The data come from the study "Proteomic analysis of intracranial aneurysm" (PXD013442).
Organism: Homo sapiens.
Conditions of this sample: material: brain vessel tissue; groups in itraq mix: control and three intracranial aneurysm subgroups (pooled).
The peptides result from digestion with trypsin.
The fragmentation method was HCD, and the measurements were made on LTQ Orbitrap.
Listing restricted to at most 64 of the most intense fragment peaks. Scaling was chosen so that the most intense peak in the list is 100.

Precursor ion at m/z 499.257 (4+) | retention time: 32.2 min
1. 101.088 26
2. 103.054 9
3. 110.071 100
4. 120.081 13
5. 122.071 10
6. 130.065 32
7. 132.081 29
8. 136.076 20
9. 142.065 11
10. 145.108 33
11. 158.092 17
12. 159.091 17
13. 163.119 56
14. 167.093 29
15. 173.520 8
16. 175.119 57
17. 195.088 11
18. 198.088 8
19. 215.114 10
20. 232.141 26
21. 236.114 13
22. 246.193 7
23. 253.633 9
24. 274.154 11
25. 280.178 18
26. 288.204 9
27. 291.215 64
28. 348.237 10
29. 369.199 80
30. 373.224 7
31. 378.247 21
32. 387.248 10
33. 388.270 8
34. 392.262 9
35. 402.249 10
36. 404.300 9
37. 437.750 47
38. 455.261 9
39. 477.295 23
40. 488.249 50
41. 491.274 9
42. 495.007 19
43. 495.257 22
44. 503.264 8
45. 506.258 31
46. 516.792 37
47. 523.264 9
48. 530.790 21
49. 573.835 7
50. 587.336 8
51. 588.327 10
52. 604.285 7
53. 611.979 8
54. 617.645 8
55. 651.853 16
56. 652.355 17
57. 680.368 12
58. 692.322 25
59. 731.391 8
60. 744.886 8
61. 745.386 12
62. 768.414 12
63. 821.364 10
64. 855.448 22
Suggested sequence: [+144.1021]-EVDK[+144.1021]NWLEGEHHGR
Certainty: very strong, 99%
PTMs: an iTRAQ 4-plex tag on the N-terminus and an iTRAQ 4-plex tag on K4
Protein match: Vinexin (SORBS3, O60504)
Protein positions: 412-425
Species: Homo sapiens
Neutral mass: 1992.999 Da
Residues whose order the peaks leave open: K4-N5
Fragment assignments:
1. 101.088 26 "?"
2. 103.054 9 "?"
3. 110.071 100 "imm. H"
4. 120.081 13 "?"
5. 122.071 10 "?"
6. 130.065 32 "?"
7. 132.081 29 "?"
8. 136.076 20 "?"
9. 142.065 11 "?"
10. 145.108 33 "cleaved tag"
11. 158.092 17 "y1-NH3"
12. 159.091 17 "imm. W"
13. 163.119 56 "?"
14. 167.093 29 "int. HG-CO"
15. 173.520 8 "?"
16. 175.119 57 "y1"
17. 195.088 11 "int. HG"
18. 198.088 8 "?"
19. 215.114 10 "y2-NH3"
20. 232.141 26 "y2"
21. 236.114 13 "?"
22. 246.193 7 "?"
23. 253.633 9 "y4^2"
24. 274.154 11 "b1"
25. 280.178 18 "?"
26. 288.204 9 "?"
27. 291.215 64 "?"
28. 348.237 10 "?"
29. 369.199 80 "y3"
30. 373.224 7 "b2"
31. 378.247 21 "?"
32. 387.248 10 "int. K[+144.1021]N"
33. 388.270 8 "?"
34. 392.262 9 "?"
35. 402.249 10 "?"
36. 404.300 9 "?"
37. 437.750 47 "b5^2"
38. 455.261 9 "?"
39. 477.295 23 "?"
40. 488.249 50 "b3"
41. 491.274 9 "?"
42. 495.007 19 "precursor-NH3^4"
43. 495.257 22 "precursor-NH3^4+i"
44. 503.264 8 "?"
45. 506.258 31 "y4"
46. 516.792 37 "?"
47. 523.264 9 "?"
48. 530.790 21 "b6^2"
49. 573.835 7 "?"
50. 587.336 8 "b7^2"
51. 588.327 10 "?"
52. 604.285 7 "?"
53. 611.979 8 "?"
54. 617.645 8 "?"
55. 651.853 16 "b8^2"
56. 652.355 17 "b8^2+i"
57. 680.368 12 "b9^2"
58. 692.322 25 "y6"
59. 731.391 8 "?"
60. 744.886 8 "b10^2"
61. 745.386 12 "y11-NH3^2"
62. 768.414 12 "?"
63. 821.364 10 "y7"
64. 855.448 22 "?"